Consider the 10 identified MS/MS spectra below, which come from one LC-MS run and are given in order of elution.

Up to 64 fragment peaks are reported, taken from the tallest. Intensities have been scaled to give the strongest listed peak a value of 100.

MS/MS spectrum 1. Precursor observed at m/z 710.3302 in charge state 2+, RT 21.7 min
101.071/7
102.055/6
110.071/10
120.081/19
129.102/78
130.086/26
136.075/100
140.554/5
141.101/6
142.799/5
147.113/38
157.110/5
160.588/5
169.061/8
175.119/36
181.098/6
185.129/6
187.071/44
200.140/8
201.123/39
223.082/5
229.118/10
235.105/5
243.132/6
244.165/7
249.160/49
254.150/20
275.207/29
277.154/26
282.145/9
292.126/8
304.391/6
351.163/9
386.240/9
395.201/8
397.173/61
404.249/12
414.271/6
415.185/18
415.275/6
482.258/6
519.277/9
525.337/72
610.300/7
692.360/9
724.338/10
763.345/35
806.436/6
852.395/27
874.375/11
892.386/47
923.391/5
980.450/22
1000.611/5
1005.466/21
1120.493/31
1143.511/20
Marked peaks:
| m/z | ion |
|---|---|
| 147.11 | y1 +K |
| 275.21 | y2 +K |
| 404.25 | y3 +E |
| 519.28 | y4 +D |
| 763.35 | y6 +DE |
| 892.39 | y7 +E |
| 1005.47 | y8 +L |
| 1120.49 | y9 +D |
| 187.07 | b2 +EG |
| 415.19 | b4 +LD |
| 129.10 | y1-H2O |
| 130.09 | y1-NH3 |
| 386.24 | y3-H2O |
| 874.38 | y7-H2O |
| 169.06 | b2-H2O |
| 282.15 | b3-H2O |
| 397.17 | b4-H2O |
| 102.06 | a1 |
Matches:
* EGLDLEDEDEKK, confident, 99%

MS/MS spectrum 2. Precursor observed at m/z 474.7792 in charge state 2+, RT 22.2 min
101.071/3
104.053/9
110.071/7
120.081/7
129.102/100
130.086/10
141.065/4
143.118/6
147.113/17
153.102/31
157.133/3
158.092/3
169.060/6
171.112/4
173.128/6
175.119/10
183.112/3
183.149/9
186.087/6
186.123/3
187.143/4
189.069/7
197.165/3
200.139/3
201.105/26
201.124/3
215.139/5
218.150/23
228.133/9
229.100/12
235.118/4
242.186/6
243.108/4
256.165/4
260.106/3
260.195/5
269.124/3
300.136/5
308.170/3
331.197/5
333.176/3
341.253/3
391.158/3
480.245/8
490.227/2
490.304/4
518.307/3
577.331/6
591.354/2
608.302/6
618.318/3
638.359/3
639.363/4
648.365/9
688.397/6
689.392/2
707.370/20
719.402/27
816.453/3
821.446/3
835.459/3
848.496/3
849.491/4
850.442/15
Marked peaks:
| m/z | ion |
|---|---|
| 147.11 | y1 +K |
| 218.15 | y2 +A |
| 333.18 | y3 +D |
| 480.25 | y4 +F |
| 608.30 | y5 +Q |
| 707.37 | y6 +V |
| 835.46 | y7 +K |
| 242.19 | b2 +LK |
| 341.25 | b3 +V |
| 129.10 | y1-H2O |
| 130.09 | y1-NH3 |
| 200.14 | y2-H2O |
| 201.12 | y2-NH3 |
| 391.16 | QFD internal |
| 490.23 | VQFD internal |
| 101.07 | imm(Q) |
| 120.08 | imm(F) |
Matches:
* LKVQFDAK, confident, 99%
Likely also present: ANGQTVPIGIHPSK (3+), giving b2 186.09, b3 243.11, y3 331.20, y6 638.36, y8 848.50

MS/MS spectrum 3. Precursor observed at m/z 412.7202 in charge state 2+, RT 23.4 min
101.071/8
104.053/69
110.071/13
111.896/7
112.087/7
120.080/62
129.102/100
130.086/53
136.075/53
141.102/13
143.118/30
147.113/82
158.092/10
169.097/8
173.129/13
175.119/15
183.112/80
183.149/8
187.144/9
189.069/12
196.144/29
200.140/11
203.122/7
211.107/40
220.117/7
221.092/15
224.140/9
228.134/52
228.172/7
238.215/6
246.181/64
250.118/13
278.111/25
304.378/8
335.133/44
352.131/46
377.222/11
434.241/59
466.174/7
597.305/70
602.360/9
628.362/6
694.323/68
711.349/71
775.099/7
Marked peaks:
| m/z | ion |
|---|---|
| 147.11 | y1 +K |
| 246.18 | y2 +V |
| 377.22 | y3 +M |
| 434.24 | y4 +G |
| 597.31 | y5 +Y |
| 711.35 | y6 +N |
| 228.13 | b2 +LN |
| 129.10 | y1-H2O |
| 130.09 | y1-NH3 |
| 228.17 | y2-H2O |
| 694.32 | y6-NH3 |
| 211.11 | b2-NH3 |
| 200.14 | a2 |
| 189.07 | GM internal |
| 221.09 | YG internal |
| 250.12 | NY-CO internal |
| 278.11 | NY internal |
| 335.13 | NYG internal |
| 352.13 | YGM internal |
| 466.17 | NYGM internal |
| 104.05 | imm(M) |
| 136.08 | imm(Y) |
Matches:
* LNYGMVK, confident, 99%

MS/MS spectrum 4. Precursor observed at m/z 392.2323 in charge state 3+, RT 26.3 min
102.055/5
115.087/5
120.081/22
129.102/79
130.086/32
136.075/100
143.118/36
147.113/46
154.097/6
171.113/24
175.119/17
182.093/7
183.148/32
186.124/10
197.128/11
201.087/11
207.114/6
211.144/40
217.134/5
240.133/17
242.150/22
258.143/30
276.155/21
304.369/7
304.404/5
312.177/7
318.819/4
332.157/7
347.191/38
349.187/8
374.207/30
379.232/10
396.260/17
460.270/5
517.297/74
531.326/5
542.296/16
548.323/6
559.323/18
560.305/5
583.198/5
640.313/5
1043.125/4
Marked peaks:
| m/z | ion |
|---|---|
| 147.11 | y1 +K |
| 276.16 | y2 +E |
| 347.19 | y3 +A |
| 517.30 | y5 +GL |
| 186.12 | b2 +GK |
| 396.26 | b4 +PL |
| 559.32 | b5 +Y |
| 129.10 | y1-H2O |
| 130.09 | y1-NH3 |
| 258.14 | y2-H2O |
| 379.23 | b4-NH3 |
| 542.30 | b5-NH3 |
| 531.33 | a5 |
| 143.12 | GL-CO internal |
| 171.11 | GL internal |
| 183.15 | PL-CO internal |
| 201.09 | AE internal |
| 211.14 | PL internal |
| 242.15 | GLA internal |
| 374.21 | PLY internal |
| 102.06 | imm(E) |
| 136.08 | imm(Y) |
Matches:
* GKPLYVGLAEK, confident, 99%

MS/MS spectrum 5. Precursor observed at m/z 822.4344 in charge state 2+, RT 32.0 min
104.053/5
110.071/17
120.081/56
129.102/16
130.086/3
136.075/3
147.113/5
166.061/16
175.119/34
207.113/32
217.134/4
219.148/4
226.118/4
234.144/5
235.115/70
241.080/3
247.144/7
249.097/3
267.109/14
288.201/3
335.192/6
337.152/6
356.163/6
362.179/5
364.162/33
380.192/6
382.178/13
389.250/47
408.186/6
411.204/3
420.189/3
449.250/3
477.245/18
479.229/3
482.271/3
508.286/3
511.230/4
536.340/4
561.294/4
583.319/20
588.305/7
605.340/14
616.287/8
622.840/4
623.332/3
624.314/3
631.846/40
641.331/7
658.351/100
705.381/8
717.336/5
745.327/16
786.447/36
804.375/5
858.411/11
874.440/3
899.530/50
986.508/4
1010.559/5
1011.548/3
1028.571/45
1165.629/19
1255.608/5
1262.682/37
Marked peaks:
| m/z | ion |
|---|---|
| 175.12 | y1 +R |
| 288.20 | y2 +I |
| 389.25 | y3 +T |
| 561.29 | y5 +GD |
| 658.35 | y6 +P |
| 786.45 | y7 +K |
| 899.53 | y8 +L |
| 1028.57 | y9 +E |
| 1165.63 | y10 +H |
| 583.32 | y10 2+ |
| 1262.68 | y11 +P |
| 631.85 | y11 2+ |
| 705.38 | y12 2+ +F |
| 382.18 | b3 +SFF |
| 479.23 | b4 +P |
| 616.29 | b5 +H |
| 745.33 | b6 +E |
| 858.41 | b7 +L |
| 986.51 | b8 +K |
| 1255.61 | b11 +PGD |
| 1010.56 | y9-H2O |
| 1011.55 | y9-NH3 |
| 622.84 | y11-H2O 2+ |
| 623.33 | y11-NH3 2+ |
| 364.16 | b3-H2O |
| 207.11 | a2 |
| 717.34 | a6 |
| 249.10 | HE-H2O internal |
| 267.11 | HE internal |
| 362.18 | HEL-H2O internal |
| 380.19 | HEL internal |
| 477.25 | PHEL internal |
| 508.29 | HELK internal |
| 511.23 | FPHE internal |
| 605.34 | PHELK internal |
| 110.07 | imm(H) |
| 120.08 | imm(F) |
Matches:
* SFFPHELKPGDTIR, confident, 99%

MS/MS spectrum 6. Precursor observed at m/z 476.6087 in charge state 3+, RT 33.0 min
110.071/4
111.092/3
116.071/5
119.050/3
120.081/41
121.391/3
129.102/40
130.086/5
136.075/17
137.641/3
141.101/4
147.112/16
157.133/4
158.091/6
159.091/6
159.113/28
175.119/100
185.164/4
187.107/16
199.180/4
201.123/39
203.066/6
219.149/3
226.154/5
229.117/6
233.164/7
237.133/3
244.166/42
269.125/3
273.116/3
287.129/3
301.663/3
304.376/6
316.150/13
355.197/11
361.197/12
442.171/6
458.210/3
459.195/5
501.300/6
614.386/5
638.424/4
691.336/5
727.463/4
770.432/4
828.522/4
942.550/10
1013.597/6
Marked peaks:
| m/z | ion |
|---|---|
| 147.11 | y1 +K |
| 244.17 | y2 +P |
| 501.30 | y4 +KE |
| 614.39 | y5 +L |
| 727.46 | y6 +L |
| 828.52 | y7 +T |
| 942.55 | y8 +N |
| 1013.60 | y9 +A |
| 187.11 | b2 +VS |
| 129.10 | y1-H2O |
| 130.09 | y1-NH3 |
| 226.15 | y2-H2O |
| 355.20 | y3-H2O |
| 159.11 | a2 |
| 316.15 | SDI internal |
Matches:
* VSDIANTLLKEPK, confident, 99%

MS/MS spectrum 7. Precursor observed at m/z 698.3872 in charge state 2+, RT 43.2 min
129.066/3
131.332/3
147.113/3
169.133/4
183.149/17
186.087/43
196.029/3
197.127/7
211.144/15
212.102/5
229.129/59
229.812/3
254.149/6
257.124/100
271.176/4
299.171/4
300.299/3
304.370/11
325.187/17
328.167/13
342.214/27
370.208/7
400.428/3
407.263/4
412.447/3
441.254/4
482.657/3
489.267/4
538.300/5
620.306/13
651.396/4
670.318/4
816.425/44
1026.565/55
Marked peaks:
| m/z | ion |
|---|---|
| 147.11 | y1 +K |
| 489.27 | y4 +LND |
| 620.31 | y5 +M |
| 816.43 | y7 +PV |
| 1026.57 | y9 +PL |
| 129.07 | b2 +AG |
| 186.09 | b3 +G |
| 257.12 | b4 +A |
| 370.21 | b5 +I |
| 229.13 | a4 |
| 342.21 | a5 |
| 169.13 | PV-CO internal |
| 183.15 | IP-CO internal |
| 197.13 | PV internal |
| 211.14 | IP internal |
| 299.17 | GGAI internal |
| 328.17 | PVM internal |
| 407.26 | PLPV internal |
| 441.25 | LPVM internal |
| 670.32 | PVMLND internal |
Matches:
* AGGAIPLPVMLNDK, confident, 99%

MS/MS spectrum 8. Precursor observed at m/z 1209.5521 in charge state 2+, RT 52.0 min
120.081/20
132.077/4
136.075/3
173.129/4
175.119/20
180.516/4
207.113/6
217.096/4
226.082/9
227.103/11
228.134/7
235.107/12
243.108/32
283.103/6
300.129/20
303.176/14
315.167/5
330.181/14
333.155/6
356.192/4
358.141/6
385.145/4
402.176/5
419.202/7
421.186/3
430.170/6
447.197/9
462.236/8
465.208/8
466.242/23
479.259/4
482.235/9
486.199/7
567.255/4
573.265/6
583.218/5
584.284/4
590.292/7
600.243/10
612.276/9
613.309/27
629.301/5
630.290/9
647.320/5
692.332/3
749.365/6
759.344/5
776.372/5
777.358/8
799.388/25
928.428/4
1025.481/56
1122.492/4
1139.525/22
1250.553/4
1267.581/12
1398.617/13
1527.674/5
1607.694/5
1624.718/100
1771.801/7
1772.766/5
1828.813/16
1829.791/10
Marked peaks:
| m/z | ion |
|---|---|
| 175.12 | y1 +R |
| 303.18 | y2 +Q |
| 466.24 | y3 +Y |
| 613.31 | y4 +F |
| 799.39 | y5 +W |
| 928.43 | y6 +E |
| 1025.48 | y7 +P |
| 1139.53 | y8 +N |
| 1267.58 | y9 +Q |
| 1398.62 | y10 +M |
| 1527.67 | y11 +E |
| 1624.72 | y12 +P |
| 1771.80 | y13 +F |
| 1828.81 | y14 +G |
| 235.11 | b2 +FS |
| 462.24 | b4 +IN |
| 590.29 | b5 +Q |
| 647.32 | b6 +G |
| 1122.49 | y8-NH3 |
| 1250.55 | y9-NH3 |
| 1607.69 | y12-NH3 |
| 217.10 | b2-H2O |
| 330.18 | b3-H2O |
| 573.27 | b5-NH3 |
| 629.30 | b6-H2O |
| 630.29 | b6-NH3 |
| 776.37 | b7-H2O |
| 777.36 | b7-NH3 |
| 207.11 | a2 |
| 227.10 | PE internal |
| 228.13 | IN internal |
| 243.11 | NQ internal |
| 300.13 | NQG internal |
| 315.17 | SIN internal |
| 333.16 | QGF internal |
| 356.19 | INQ internal |
| 358.14 | PEM internal |
| 447.20 | NQGF internal |
| 486.20 | PEMQ internal |
| 600.24 | PEMQN internal |
| 120.08 | imm(F) |
| 136.08 | imm(Y) |
Matches:
* FSINQGFPEMQNPEWFYQR, confident, 99%

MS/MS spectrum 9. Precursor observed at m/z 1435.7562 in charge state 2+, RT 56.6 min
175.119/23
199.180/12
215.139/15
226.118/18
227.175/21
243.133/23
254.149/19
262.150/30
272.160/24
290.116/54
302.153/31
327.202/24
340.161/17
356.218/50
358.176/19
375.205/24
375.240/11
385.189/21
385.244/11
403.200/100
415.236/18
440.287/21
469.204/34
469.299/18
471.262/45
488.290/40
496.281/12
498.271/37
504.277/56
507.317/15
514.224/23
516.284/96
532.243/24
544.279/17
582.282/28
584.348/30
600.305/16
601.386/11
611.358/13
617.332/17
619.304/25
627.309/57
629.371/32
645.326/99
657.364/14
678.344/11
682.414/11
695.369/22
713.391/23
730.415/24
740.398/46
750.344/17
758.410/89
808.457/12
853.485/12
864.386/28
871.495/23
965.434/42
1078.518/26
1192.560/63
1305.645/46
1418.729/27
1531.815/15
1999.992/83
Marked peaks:
| m/z | ion |
|---|---|
| 175.12 | y1 +R |
| 262.15 | y2 +S |
| 504.28 | y4 +EL |
| 619.30 | y5 +D |
| 750.34 | y6 +M |
| 864.39 | y7 +N |
| 965.43 | y8 +T |
| 1078.52 | y9 +L |
| 1192.56 | y10 +N |
| 1305.65 | y11 +L |
| 1418.73 | y12 +L |
| 1531.82 | y13 +L |
| 1999.99 | y17 |
| 215.14 | b2 +IT |
| 272.16 | b3 +G |
| 403.20 | b4 +M |
| 516.28 | b5 +L |
| 629.37 | b6 +L |
| 758.41 | b7 +E |
| 871.50 | b8 +L |
| 254.15 | b3-H2O |
| 385.19 | b4-H2O |
| 498.27 | b5-H2O |
| 611.36 | b6-H2O |
| 740.40 | b7-H2O |
| 853.49 | b8-H2O |
| 375.21 | a4 |
| 488.29 | a5 |
| 730.42 | a7 |
| 199.18 | LL-CO internal |
| 226.12 | PQ internal |
| 227.18 | LL internal |
| 243.13 | LE internal |
| 290.12 | TGM internal |
| 302.15 | GML internal |
| 340.16 | PQN internal |
| 356.22 | LLE internal |
| 415.24 | GMLL internal |
| 469.20 | PQNE internal |
| 469.30 | LLEL internal |
| 695.37 | PQNELL internal |
Matches:
* ITGMLLELPQNELLLNLTNMDELSR, confident, 99%

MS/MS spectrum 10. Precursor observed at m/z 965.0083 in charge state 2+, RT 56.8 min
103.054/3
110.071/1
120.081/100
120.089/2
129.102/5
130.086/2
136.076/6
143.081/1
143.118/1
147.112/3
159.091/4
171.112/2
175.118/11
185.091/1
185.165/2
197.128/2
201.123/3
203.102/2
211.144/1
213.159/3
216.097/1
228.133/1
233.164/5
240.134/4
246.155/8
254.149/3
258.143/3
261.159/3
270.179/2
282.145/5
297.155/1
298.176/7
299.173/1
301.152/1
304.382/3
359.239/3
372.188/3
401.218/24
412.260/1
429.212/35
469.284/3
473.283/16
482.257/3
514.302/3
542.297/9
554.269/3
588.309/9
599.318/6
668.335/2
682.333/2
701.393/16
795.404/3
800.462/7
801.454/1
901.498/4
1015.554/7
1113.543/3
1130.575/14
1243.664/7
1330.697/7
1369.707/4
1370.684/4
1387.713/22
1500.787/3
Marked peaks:
| m/z | ion |
|---|---|
| 175.12 | y1 +R |
| 246.16 | y2 +A |
| 359.24 | y3 +I |
| 473.28 | y4 +N |
| 588.31 | y5 +D |
| 701.39 | y6 +L |
| 800.46 | y7 +V |
| 1015.55 | y9 +NT |
| 1130.58 | y10 +D |
| 1243.66 | y11 +L |
| 1330.70 | y12 +S |
| 1387.71 | y13 +G |
| 1500.79 | y14 +L |
| 282.15 | b3 +(pyro)-QGL |
| 429.21 | b4 +F |
| 542.30 | b5 +L |
| 599.32 | b6 +G |
| 1113.54 | y10-NH3 |
| 1369.71 | y13-H2O |
| 1370.68 | y13-NH3 |
| 668.34 | b7-H2O |
| 254.15 | a3 |
| 401.22 | a4 |
| 514.30 | a5 |
| 143.12 | GL-CO internal |
| 171.11 | GL internal |
| 185.17 | VL-CO internal |
| 201.12 | SL internal |
| 213.16 | VL internal |
| 216.10 | NT internal |
| 228.13 | NI internal |
| 233.16 | LF-CO internal |
| 240.13 | LGS-H2O internal |
| 258.14 | LGS internal |
| 261.16 | LF internal |
| 299.17 | NIA internal |
| 120.08 | imm(F) |
Matches:
* (pyro)-QGLFLGSLDNTVLDNIAR, confident, 99%

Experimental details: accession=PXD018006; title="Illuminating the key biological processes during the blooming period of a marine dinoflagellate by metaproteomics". The specimen is from Prorocentrum donghaiense. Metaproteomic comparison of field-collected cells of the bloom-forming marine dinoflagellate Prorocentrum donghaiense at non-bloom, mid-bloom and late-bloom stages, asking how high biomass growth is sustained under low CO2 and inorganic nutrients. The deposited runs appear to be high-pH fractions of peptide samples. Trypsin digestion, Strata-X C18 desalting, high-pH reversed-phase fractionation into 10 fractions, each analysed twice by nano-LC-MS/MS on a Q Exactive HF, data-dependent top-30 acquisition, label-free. Sample details: material: cells (field phytoplankton); setting: coastal sea, dinoflagellate bloom area; extract: tryptic peptides, high-pH reversed-phase fraction. Digestion: trypsin. Run on Q Exactive HF, fragmented with HCD.